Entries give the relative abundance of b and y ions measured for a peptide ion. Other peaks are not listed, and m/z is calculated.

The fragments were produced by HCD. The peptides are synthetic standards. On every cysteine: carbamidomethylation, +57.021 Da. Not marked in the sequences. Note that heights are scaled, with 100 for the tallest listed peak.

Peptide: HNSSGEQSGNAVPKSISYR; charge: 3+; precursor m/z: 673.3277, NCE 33
	[175.119 3] [y1]
	[252.109 14] [b2]
	[306.622 1] [b6++]
	[338.182 1] [y2]
	[339.141 1] [b3]
	[370.652 2] [b7++]
	[377.216 2] [y6++]
	[414.168 3] [b8++]
	[425.214 4] [y3]
	[425.743 18] [y7++]
	[426.173 2] [b4]
	[442.678 1] [b9++]
	[475.277 3] [y8++]
	[483.195 1] [b5]
	[499.700 4] [b10++]
	[535.218 32] [b11++]
	[538.298 3] [y4]
	[596.328 1] [y11++]
	[612.237 7] [b6]
	[625.330 16] [y5]
	[639.844 1] [y12++]
	[703.873 1] [y13++]
	[740.296 10] [b7]
	[753.425 5] [y6]
	[796.905 2] [y15++]
	[827.328 2] [b8]
	[840.421 2] [y16++]
	[850.478 100] [y7]
	[883.937 7] [y17++]
	[884.349 4] [b9]
	[940.958 5] [y18++]
	[949.547 7] [y8]
	[998.392 7] [b10]
	[1020.584 4] [y9]
	[1069.429 19] [b11]
	[1134.627 2] [y10]
	[1168.498 7] [b12]
	[1191.648 4] [y11]
	[1278.680 3] [y12]

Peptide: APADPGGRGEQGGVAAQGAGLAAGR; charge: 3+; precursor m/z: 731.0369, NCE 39
	[169.097 54] [b2]
	[175.119 26] [y1]
	[232.140 6] [y2]
	[240.134 17] [b3]
	[303.178 11] [y3]
	[355.161 36] [b4]
	[374.215 20] [y4]
	[452.214 3] [b5]
	[487.299 5] [y5]
	[544.320 26] [y6]
	[575.765 13] [b13++]
	[615.357 10] [y7]
	[625.300 5] [b14++]
	[660.818 2] [b15++]
	[672.379 62] [y8]
	[800.437 27] [y9]
	[870.448 5] [y20++]
	[871.474 30] [y10]
	[918.975 100] [y21++]
	[942.512 25] [y11]
	[976.488 3] [y22++]
	[1012.007 4] [y23++]
	[1150.524 6] [b13]
	[1155.623 4] [y14]
	[1249.592 3] [b14]
	[1283.682 3] [y15]
	[1469.745 2] [y17]

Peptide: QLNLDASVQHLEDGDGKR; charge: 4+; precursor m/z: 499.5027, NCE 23
	[175.119 2] [y1]
	[180.621 18] [y3++]
	[238.135 1] [y4++]
	[242.150 13] [b2]
	[266.646 23] [y5++]
	[324.159 3] [y6++]
	[342.837 1] [y9+++]
	[356.193 2] [b3]
	[360.235 4] [y3]
	[385.523 1] [y10+++]
	[388.680 1] [y7++]
	[418.546 9] [y11+++]
	[445.222 5] [y8++]
	[447.557 27] [y12+++]
	[469.277 3] [b4]
	[471.236 65] [y13+++]
	[475.262 1] [y4]
	[509.578 100] [y14+++]
	[513.752 17] [y9++]
	[532.284 3] [y5]
	[547.273 27] [y15+++]
	[577.781 17] [y10++]
	[584.304 3] [b5]
	[585.287 26] [y16+++]
	[622.982 4] [y17+++]
	[627.315 19] [y11++]
	[647.311 3] [y6]
	[655.341 1] [b6]
	[670.831 46] [y12++]
	[706.350 27] [y13++]
	[732.360 1] [b13++]
	[742.373 2] [b7]
	[763.863 42] [y14++]
	[776.353 3] [y7]
	[818.384 1] [b15++]
	[820.405 4] [y15++]
	[877.427 1] [y16++]
	[889.437 1] [y8]

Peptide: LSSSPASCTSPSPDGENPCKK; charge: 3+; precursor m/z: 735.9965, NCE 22
	[147.113 1] [y1]
	[201.123 44] [b2]
	[288.155 3] [b3]
	[323.671 1] [y5++]
	[375.187 19] [b4]
	[416.703 6] [y7++]
	[472.240 1] [b5]
	[522.743 10] [y9++]
	[532.291 2] [y4]
	[543.277 2] [b6]
	[566.259 1] [y10++]
	[614.785 10] [y11++]
	[630.309 1] [b7]
	[646.334 1] [y5]
	[658.301 8] [y12++]
	[708.825 7] [y13++]
	[788.840 9] [y14++]
	[832.356 13] [y15++]
	[867.875 8] [y16++]
	[891.388 1] [b9]
	[916.401 100] [y17++]
	[959.917 15] [y18++]
	[978.420 2] [b10]
	[1003.433 58] [y19++]
	[1030.438 1] [b20++]
	[1044.478 2] [y9]
	[1046.949 23] [y20++]
	[1162.505 1] [b12]
	[1228.563 2] [y11]
	[1315.595 1] [y12]
	[1374.584 1] [b14]

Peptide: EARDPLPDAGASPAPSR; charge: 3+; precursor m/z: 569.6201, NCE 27
	[175.119 1] [y1]
	[201.087 1] [b2]
	[236.611 1] [b4++]
	[262.151 1] [y2]
	[264.150 28] [y5++]
	[285.138 2] [b5++]
	[307.666 15] [y6++]
	[341.680 2] [b6++]
	[357.188 1] [b3]
	[359.204 14] [y3]
	[390.206 3] [b7++]
	[430.241 8] [y4]
	[447.719 4] [b8++]
	[472.215 6] [b4]
	[483.238 11] [b9++]
	[511.749 34] [b10++]
	[513.254 34] [y11++]
	[527.294 100] [y5]
	[547.267 19] [b11++]
	[569.268 17] [b5]
	[569.796 6] [y12++]
	[590.783 10] [b12++]
	[614.326 45] [y6]
	[682.352 80] [b6]
	[685.363 12] [y7]
	[742.384 30] [y8]
	[753.887 1] [y15++]
	[813.421 12] [y9]
	[894.432 12] [b8]
	[928.448 9] [y10]
	[965.469 7] [b9]
	[1022.490 9] [b10]
	[1025.501 9] [y11]
	[1093.527 10] [b11]
	[1180.559 6] [b12]